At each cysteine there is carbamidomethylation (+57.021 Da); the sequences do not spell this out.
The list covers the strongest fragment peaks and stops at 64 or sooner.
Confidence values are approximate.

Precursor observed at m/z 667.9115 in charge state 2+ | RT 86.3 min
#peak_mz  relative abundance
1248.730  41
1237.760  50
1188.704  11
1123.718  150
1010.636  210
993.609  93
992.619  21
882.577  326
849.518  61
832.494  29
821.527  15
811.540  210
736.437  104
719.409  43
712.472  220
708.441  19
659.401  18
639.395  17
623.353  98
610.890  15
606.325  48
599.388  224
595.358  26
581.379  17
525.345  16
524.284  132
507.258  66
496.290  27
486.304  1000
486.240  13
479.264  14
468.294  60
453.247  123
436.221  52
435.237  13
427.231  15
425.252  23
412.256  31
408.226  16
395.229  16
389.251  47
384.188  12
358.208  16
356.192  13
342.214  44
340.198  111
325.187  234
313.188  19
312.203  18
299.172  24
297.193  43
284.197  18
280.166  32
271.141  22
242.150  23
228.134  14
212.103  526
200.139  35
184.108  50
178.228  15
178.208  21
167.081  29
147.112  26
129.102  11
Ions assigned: 129.102 = y1-18, 147.112 = y1, 184.108 = a2, 200.139 = int. NI-28, 212.103 = b2, 228.134 = int. NI, 242.150 = int. IQ, 284.197 = int. AVL, 297.193 = a3, 299.172 = int. QAV, 312.203 = int. PK(gg)-28, 313.188 = int. IQA, 325.187 = b3, 340.198 = int. PK(gg), 356.192 = int. NIQ, 389.251 = y2, 412.256 = int. IQAV, 425.252 = a4, 427.231 = int. NIQA, 435.237 = b4-18, 436.221 = b4-17, 453.247 = b4, 468.294 = y3-18, 486.304 = y3, 496.290 = a5, 507.258 = b5-17, 524.284 = b5, 581.379 = y4-18, 595.358 = a6, 599.388 = y4, 606.325 = b6-17, 623.353 = b6, 659.401 = p-17^2, 708.441 = a7, 712.472 = y5, 719.409 = b7-17, 736.437 = b7, 811.540 = y6, 821.527 = a8, 832.494 = b8-17, 849.518 = b8, 882.577 = y7, 993.609 = y8-17, 1010.636 = y8, 1123.718 = y9, 1188.704 = b10, 1237.760 = y10
Peptide: PNIQAVLLPK(gg)K [very strong]
Modified residues: a diglycine remnant of ubiquitin on K10; Elemental formula: C61H107N17O16; Backbone bonds with an ion: 10 of 10; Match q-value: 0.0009; Stretches of unproven order: none

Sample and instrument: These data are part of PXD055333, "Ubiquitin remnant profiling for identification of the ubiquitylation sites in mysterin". Species: Homo sapiens. The sample: strain: HEK293T; material: cells; genotype: mysterin ATPase mutant (K2426A/K2775A) overexpression; extract: K-ε-GG ubiquitin remnant peptide enrichment. The protease here was trypsin. Recorded with HCD fragmentation (instrument: Orbitrap Fusion Lumos).